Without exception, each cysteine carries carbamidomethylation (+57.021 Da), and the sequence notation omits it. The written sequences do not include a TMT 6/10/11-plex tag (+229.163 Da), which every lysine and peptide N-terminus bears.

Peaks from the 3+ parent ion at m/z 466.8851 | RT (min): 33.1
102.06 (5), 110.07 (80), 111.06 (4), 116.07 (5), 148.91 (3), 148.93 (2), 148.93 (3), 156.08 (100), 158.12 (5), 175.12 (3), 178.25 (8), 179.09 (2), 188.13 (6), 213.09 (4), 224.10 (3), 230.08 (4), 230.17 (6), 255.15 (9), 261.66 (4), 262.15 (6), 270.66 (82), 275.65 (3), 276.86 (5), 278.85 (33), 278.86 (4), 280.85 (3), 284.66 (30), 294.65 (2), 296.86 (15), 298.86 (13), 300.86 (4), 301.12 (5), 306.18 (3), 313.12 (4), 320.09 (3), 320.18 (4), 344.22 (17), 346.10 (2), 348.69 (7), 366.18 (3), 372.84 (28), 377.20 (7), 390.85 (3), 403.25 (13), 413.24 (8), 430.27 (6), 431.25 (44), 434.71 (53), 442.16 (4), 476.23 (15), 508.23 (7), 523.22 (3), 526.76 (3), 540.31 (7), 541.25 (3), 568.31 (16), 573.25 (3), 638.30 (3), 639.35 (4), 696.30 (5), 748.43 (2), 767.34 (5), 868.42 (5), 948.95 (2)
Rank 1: NSHAGGDM(+15.99)EVH
Conf.: high
PTMs: oxidation on M8; Molecular formula: C53[13C]4H88N17[15N]O21S; Mass error: +9.9 ppm; Bond coverage: 10 of 10; Protein match: XkdN-like protein (Dhaf_4806, B8FZ49); Position in protein: 50-60; Organism: Desulfitobacterium hafniense; Observed mass: 1397.633 Da; Order not shown by the fragments: none
Peak assignments:
* 102.06 = imm(E)
* 110.07 = imm(H)
* 156.08 = y1
* 230.08 = int. GGD
* 230.17 = cleaved tag
* 255.15 = y2
* 275.65 = b3-H2O++
* 284.66 = b3++
* 301.12 = int. AGGD
* 320.09 = int. GDM(+15.99)
* 320.18 = b4++
* 344.22 = b1
* 348.69 = b5++
* 366.18 = y3-H2O
* 377.20 = b6++
* 403.25 = a2
* 413.24 = b2-H2O
* 431.25 = b2
* 434.71 = b7++
* 508.23 = b8++
* 540.31 = a3
* 568.31 = b3
* 639.35 = b4
* 696.30 = y7-CH4SO
* 767.34 = y8-CH4SO
* 868.42 = b7

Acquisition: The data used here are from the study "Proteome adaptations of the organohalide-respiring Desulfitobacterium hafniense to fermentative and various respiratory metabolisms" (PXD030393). The biological material was derived from Desulfitobacterium hafniense DCB-2. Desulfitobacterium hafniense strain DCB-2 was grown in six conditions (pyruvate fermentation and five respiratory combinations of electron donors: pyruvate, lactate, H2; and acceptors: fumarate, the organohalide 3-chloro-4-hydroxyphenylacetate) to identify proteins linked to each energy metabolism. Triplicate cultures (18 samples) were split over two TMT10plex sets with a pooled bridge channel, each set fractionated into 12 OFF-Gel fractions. Conditions of this sample: strain: DCB-2; material: cells; extract: OFF-Gel peptide fraction; fraction: 04. Enzyme used for proteolysis: trypsin. Setup: Orbitrap Fusion Lumos, HCD.